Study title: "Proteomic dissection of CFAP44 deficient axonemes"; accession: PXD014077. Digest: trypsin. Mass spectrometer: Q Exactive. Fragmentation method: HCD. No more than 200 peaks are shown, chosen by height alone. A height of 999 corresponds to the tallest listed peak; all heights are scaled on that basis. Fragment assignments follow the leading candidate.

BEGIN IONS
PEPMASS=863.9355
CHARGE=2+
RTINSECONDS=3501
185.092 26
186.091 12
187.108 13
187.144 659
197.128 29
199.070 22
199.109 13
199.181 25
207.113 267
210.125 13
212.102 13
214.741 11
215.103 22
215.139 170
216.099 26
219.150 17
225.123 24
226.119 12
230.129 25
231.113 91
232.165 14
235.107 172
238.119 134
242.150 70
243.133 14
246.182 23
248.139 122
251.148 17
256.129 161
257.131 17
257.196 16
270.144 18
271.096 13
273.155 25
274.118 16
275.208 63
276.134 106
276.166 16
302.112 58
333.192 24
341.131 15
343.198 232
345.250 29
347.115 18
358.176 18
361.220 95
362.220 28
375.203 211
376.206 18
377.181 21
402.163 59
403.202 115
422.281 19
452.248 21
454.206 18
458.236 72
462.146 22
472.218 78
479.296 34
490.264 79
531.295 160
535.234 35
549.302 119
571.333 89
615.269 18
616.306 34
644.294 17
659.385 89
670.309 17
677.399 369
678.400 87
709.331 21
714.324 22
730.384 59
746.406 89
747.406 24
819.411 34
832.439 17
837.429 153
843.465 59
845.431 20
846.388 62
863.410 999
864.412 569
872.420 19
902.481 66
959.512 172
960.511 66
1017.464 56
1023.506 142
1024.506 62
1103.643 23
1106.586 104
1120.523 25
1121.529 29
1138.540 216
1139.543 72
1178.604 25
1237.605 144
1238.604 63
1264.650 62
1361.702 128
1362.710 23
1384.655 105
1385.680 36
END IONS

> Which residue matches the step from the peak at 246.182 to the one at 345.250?
That is a gap of 99.068, so it matches valine (V) (residue mass 99.068).

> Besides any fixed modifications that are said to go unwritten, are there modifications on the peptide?
Negative.

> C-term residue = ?
It is lysine (K).

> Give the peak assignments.
ion	m/z
y2 +VK	246.182
y3 +V	345.250
y7	746.406
y9 +GV	902.481
y10 +G	959.512
y11 +F	1106.586
y13 +SA	1264.650
y14 +P	1361.702
b2 +SF	235.107
a2	207.113
y7 isotope	747.406
y10 isotope	960.511
y14 isotope	1362.710

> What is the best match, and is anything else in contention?
SFMPSAFGGVSQADVVK
Confidence: highly likely, 90%

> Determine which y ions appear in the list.
y2, y3, y7, y9, y10, y11, y13 and y14.